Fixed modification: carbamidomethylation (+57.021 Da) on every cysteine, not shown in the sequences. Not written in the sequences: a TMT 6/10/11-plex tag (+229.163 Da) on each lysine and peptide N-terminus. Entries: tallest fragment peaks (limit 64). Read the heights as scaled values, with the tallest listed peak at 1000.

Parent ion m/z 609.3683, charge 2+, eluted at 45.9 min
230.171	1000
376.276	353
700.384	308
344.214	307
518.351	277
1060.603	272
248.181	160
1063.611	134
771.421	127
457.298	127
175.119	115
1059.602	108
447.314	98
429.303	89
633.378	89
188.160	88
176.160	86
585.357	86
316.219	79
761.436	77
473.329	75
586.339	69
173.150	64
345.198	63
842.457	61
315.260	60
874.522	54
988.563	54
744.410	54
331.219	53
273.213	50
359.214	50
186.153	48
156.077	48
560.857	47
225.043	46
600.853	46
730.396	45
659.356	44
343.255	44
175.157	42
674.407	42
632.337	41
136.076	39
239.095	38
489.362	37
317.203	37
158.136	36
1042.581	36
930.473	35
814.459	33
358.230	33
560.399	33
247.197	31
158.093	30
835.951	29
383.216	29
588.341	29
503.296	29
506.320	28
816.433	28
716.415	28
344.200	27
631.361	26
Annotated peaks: {"y1 +K": 376.276, "y2 +A": 447.314, "y3 +A": 518.351, "y4 +D": 633.378, "y5 +Q": 761.436, "y6 +L": 874.522, "b1 +N": 344.214, "b2 +L": 457.298, "b3 +Q": 585.357, "b4 +D": 700.384, "b5 +A": 771.421, "b6 +A": 842.457, "y5-17": 744.410, "a1": 316.219, "a2": 429.303, "a6": 814.459, "precursor-17^2+": 600.853, "intact tag": 230.171}
Possible peptides:
1) NLQDAAK [firm]
PTMs: only the fixed ones
Calculated monoisotopic mass: 1216.7181 Da
Source protein: Nesprin-1 (Syne1, Q6ZWR6)
Position in protein: 5624-5630
Protein's organism: Mus musculus
Observed mass: 1216.722 Da

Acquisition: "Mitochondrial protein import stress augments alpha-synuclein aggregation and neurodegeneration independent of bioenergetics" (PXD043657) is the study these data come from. Taxonomy: Mus musculus. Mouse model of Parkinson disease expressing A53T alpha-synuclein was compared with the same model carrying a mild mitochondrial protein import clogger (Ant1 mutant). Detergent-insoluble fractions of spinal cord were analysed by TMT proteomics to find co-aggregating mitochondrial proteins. The sample: material: spinal cord, Triton X-100 insoluble fraction; extract: 0.5% Triton X-100 insoluble fraction. Digest: trypsin. For these measurements the instrument was Orbitrap Fusion Lumos.